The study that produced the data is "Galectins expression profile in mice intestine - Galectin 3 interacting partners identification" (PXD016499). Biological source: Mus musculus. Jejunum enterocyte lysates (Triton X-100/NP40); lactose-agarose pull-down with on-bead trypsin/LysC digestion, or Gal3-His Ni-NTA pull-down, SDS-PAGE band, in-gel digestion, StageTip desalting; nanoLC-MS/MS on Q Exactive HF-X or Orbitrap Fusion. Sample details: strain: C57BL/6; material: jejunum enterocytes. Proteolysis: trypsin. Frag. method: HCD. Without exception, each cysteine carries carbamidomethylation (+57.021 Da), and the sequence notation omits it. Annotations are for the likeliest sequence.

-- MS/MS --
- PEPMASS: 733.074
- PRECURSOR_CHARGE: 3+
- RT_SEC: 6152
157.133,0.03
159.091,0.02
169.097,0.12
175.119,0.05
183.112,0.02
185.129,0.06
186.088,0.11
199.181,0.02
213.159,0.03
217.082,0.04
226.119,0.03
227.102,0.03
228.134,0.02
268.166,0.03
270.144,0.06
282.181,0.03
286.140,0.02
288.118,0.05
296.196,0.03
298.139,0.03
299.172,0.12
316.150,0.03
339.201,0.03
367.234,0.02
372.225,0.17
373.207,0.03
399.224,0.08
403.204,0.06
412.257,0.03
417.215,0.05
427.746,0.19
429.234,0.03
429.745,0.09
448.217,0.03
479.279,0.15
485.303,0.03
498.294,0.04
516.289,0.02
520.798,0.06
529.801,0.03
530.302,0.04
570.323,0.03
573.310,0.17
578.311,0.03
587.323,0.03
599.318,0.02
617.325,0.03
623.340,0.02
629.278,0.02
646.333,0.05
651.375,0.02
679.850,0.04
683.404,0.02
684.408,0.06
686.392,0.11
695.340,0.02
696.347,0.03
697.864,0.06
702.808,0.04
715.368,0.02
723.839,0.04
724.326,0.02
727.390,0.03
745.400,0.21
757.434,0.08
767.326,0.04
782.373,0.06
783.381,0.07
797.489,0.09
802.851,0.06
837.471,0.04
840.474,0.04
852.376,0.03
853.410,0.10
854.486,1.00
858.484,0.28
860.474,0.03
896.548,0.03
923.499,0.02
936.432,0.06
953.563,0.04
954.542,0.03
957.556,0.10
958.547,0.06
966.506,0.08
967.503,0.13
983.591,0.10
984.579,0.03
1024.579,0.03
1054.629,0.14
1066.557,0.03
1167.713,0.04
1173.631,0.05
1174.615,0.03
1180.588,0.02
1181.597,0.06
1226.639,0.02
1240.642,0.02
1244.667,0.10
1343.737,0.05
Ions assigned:
175.119	y1 +R
403.204	y4 +GNG
516.289	y5 +L
573.310	y6 +G
686.392	y7 +L
757.434	y8 +A
854.486	y9 +P
427.746	y9²⁺
953.563	y10 +V
1024.579	y11 +A
646.333	b6
745.400	b7 +V
373.207	b7²⁺
858.484	b8 +L
429.745	b8²⁺
957.556	b9 +V
479.279	b9²⁺
529.801	b10²⁺ +T
1173.631	b11 +D
587.323	b11²⁺
1244.667	b12 +A
1343.737	b13 +V
837.471	y9-NH3
840.474	b8-H2O
520.798	b10-H2O²⁺
578.311	b11-H2O²⁺
1226.639	b12-H2O
727.390	prec-NH3³⁺
157.133	int(AL-CO)
169.097	int(PA)
185.129	int(AL)
186.088	int(QG)
213.159	int(LV)
217.082	int(TD)
226.119	int(PQ)
228.134	int(GLG)
268.166	int(AVP)
282.181	int(PAL)
286.140	int(DAV)
288.118	int(TDA)
298.139	int(VTD-H2O)
299.172	int(QGL)
316.150	int(VTD)
339.201	int(AVPA)
429.234	int(LVTD)
Possible sequences:
* [Acetyl]-AHPQGLVLVTDAVPALGLGNGR [likely, 65%]